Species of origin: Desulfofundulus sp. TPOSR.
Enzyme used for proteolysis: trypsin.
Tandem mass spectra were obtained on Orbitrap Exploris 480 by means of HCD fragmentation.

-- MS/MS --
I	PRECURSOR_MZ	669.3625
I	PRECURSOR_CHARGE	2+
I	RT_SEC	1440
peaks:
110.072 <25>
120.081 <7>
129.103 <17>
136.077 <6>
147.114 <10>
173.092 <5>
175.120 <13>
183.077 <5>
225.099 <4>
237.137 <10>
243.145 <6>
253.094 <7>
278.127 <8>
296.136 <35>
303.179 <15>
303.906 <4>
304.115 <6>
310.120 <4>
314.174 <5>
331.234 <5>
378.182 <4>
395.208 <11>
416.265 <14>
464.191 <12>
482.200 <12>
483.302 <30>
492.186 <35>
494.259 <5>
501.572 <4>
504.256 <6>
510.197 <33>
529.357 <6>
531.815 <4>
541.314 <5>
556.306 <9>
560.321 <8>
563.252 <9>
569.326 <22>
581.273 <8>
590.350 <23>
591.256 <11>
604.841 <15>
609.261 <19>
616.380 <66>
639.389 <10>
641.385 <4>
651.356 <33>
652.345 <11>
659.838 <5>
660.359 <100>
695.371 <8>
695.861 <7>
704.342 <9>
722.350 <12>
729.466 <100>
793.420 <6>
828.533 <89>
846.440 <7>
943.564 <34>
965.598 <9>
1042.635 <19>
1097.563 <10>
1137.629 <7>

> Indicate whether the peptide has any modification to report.
Yes, it carries deamidation on N4.

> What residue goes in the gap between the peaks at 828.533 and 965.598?
The two peaks differ by 137.065; this matches histidine (H), residue mass 137.059.

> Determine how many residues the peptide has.
The peptide has 13 residues.

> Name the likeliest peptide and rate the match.
EAGN[Deamidated]HVISIIGAR
Estimated confidence: very high, 98%

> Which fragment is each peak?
{"175.120": "y1", "303.179": "y3", "416.265": "y4", "616.380": "y6", "729.466": "y7", "828.533": "y8", "965.598": "y9", "483.302": "y9(2+)", "1137.629": "y11", "569.326": "y11(2+)", "604.841": "y12(2+)", "510.197": "b5", "609.261": "b6", "722.350": "b7", "531.815": "y10-H2O(2+)", "560.321": "y11-H2O(2+)", "183.077": "b2-H2O", "492.186": "b5-H2O", "591.256": "b6-H2O", "296.136": "b6-H2O(2+)", "704.342": "b7-H2O", "173.092": "a2", "482.200": "a5", "581.273": "a6", "660.359": "p-H2O(2+)", "225.099": "int. N[Deamidated]H-CO", "237.137": "int. HV", "253.094": "int. N[Deamidated]H", "110.072": "immonium H"}

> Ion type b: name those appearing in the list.
b5, b6 and b7.

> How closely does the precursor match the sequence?
That is an error of +0.4 ppm, since the calculated m/z is 669.3622.

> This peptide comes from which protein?
Ferredoxin--NADP+ reductase (SAMN02745219_02205, A0A1M6I5J4, Desulfofundulus thermosubterraneus), residues 122 to 134.